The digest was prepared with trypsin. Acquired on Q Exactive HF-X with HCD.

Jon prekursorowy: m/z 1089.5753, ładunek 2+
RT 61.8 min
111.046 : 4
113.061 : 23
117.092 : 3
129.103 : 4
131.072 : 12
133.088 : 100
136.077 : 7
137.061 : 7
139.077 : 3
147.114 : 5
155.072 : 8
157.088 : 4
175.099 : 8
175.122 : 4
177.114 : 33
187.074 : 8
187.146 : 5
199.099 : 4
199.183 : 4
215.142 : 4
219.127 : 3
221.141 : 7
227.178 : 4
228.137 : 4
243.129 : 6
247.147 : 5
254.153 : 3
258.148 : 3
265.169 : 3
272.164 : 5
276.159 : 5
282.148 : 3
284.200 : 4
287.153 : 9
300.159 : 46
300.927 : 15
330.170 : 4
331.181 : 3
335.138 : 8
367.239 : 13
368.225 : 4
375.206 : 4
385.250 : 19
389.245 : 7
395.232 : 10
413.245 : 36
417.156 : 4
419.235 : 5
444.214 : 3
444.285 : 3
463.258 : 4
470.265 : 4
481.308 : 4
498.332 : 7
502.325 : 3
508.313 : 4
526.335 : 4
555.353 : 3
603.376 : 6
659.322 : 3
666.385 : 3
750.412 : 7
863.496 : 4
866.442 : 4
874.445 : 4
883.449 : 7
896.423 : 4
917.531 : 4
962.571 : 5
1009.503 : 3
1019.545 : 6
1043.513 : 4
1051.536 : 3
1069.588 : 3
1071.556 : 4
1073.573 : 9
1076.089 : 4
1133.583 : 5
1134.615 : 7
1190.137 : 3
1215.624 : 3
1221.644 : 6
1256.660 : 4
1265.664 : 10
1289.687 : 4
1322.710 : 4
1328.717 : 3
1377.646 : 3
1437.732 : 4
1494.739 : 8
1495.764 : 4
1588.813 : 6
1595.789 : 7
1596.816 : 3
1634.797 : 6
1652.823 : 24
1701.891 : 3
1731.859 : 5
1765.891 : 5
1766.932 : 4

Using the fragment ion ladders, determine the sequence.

The neutral mass is 2177.136 Da for the 2+ precursor at m/z 1089.5753.

y ladder from the C-terminus, baseline water + proton = 19.018:
y1 147.114: +128.096 = K
y2 276.159: +129.045 = E
y3 389.245: +113.086 = L/I
y4 502.325: +113.080 = L/I
y5 603.376: +101.051 = T
y6 750.412: +147.036 = M(+15.99)
y7 863.496: +113.084 = L/I
y8 962.571: +99.075 = V
y10 1134.615: +172.044 = a gap that may be D + G (this step gives no order)
y11 1221.644: +87.029 = S
y12 1322.710: +101.066 = T
y13 1437.732: +115.022 = D
y14 1494.739: +57.007 = G
y15 1595.789: +101.050 = T
y16 1652.823: +57.034 = G
y17 1765.891: +113.068 = L/I
Step from the final y ion to the whole peptide (MH+): 412.25 = a gap, left open

From a start of one proton (1.007), the b ions read from the N-terminal end:
b ion 187.074: +186.067 = a gap that may be W, or A + D, or E + G (this step gives no order)
b ion 300.159: +113.085 = L/I
b ion 413.245: +113.086 = L/I
b ion 526.335: +113.090 = L/I

Result: <gap 186.067>LLLGTGDTS<gap 172.044>VLM(+15.99)TLLEK, incomplete where a mass is shown. L = Leu or Ile.

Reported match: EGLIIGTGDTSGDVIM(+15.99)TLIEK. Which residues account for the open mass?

186.067 = EG (calculated 186.064)
172.044 = GD (calculated 172.048)
The whole peptide comes to 2177.114 Da, against 2177.136 measured.

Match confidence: high, 99%
Fragment matches: [(129.103, "y1-H2O"), (147.114, "y1"), (187.074, "b2"), (258.148, "y2-H2O"), (272.164, "a3"), (276.159, "y2"), (282.148, "b3-H2O"), (284.200, "GLI internal"), (300.159, "b3"), (385.250, "a4"), (389.245, "y3"), (395.232, "b4-H2O"), (413.245, "b4"), (498.332, "a5"), (502.325, "y4"), (508.313, "b5-H2O"), (526.335, "b5"), (603.376, "y5"), (666.385, "b7-H2O"), (750.412, "y6"), (863.496, "y7"), (874.445, "y17-H2O++"), (883.449, "y17++"), (962.571, "y8"), (1134.615, "y10"), (1221.644, "y11"), (1322.710, "y12"), (1437.732, "y13"), (1494.739, "y14"), (1588.813, "y16-CH4SO"), (1595.789, "y15"), (1634.797, "y16-H2O"), (1652.823, "y16"), (1765.891, "y17")]